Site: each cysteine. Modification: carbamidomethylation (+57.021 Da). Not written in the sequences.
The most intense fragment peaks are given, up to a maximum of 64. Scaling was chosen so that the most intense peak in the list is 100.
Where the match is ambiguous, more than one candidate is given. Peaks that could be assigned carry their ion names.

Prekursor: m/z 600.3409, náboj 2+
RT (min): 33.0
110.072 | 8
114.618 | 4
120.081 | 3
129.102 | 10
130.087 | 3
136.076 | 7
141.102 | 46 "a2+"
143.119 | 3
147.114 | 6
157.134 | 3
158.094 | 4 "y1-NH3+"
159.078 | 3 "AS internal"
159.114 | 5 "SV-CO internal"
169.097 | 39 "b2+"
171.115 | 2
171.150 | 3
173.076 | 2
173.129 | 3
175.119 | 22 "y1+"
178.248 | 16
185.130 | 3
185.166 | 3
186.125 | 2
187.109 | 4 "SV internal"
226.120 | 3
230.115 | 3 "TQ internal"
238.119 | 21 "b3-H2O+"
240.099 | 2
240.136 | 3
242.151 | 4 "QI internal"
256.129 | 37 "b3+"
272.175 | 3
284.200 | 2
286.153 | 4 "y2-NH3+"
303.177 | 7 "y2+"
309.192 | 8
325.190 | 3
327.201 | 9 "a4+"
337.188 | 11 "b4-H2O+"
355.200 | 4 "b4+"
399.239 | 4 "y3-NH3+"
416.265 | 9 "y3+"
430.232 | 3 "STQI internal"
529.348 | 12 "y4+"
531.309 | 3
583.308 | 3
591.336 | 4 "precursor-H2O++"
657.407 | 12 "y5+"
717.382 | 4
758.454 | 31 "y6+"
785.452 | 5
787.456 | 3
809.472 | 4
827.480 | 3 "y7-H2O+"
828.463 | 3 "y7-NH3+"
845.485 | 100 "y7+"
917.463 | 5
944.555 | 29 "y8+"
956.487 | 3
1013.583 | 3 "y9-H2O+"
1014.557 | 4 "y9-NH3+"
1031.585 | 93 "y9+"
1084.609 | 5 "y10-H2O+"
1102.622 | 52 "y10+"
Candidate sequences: {"PASVSTQIIQR": "99%"}
Theoretical neutral mass: 1198.6670 Da; Matched intensity: 81%; Backbone bonds with an ion: 10 of 10; Observed mass: 1198.667 Da; Order not shown by the fragments: none

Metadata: The biological source of the sample is Moorella thermoacetica ATCC 39073. The sample: strain: ATCC 39073. Protease: trypsin. Fragment spectra were generated by HCD and measured on Orbitrap Fusion Lumos.